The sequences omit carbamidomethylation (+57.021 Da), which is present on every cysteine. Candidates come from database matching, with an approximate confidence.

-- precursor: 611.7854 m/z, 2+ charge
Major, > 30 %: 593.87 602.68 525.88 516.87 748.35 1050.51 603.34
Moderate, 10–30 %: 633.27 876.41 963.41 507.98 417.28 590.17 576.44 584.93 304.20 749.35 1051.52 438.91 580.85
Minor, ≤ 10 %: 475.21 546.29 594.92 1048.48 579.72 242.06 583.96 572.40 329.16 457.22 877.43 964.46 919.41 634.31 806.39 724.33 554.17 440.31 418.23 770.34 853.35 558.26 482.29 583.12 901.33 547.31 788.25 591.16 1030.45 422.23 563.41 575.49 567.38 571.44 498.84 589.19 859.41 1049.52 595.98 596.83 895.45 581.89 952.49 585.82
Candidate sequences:
  ATSSQDSELER	0.99
Modifications: none | Monoisotopic mass: 1221.5473 Da | Share of listed intensity explained: 66% | Backbone bonds with an ion: 10 of 10 | Specificity: one end was not made by the enzyme
Fragment annotation: 304.20 is y2 +ER | 417.28 is y3 +L | 546.29 is y4 +E | 633.27 is y5 +S | 748.35 is y6 +D | 876.41 is y7 +Q | 438.91 is y7++ | 963.41 is y8 +S | 482.29 is y8++ | 1050.51 is y9 +S | 525.88 is y9++ | 576.44 is y10++ +T | 475.21 is b5 | 590.17 is b6 +D | 806.39 is b8 +SE | 919.41 is b9 +L | 1048.48 is b10 +E | 859.41 is y7-NH3 | 516.87 is y9-H2O++ | 242.06 is b3-H2O | 329.16 is b4-H2O | 457.22 is b5-H2O | 788.25 is b8-H2O | 901.33 is b9-H2O | 1030.45 is b10-H2O | 602.68 is prec-H2O++ | 418.23 is y3 M+1 | 547.31 is y4 M+1 | 591.16 is b6 M+1 | 634.31 is y5 M+1 | 749.35 is y6 M+1 | 877.43 is y7 M+1 | 964.46 is y8 M+1 | 1049.52 is b10 M+1 | 1051.52 is y9 M+1

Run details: Recorded for this sample: run type: standard; material: synthetic tryptic peptide pool. Measured on Orbitrap Fusion ETD (CID). Fragment tolerance: 0.5 m/z. Material: synthetic peptides.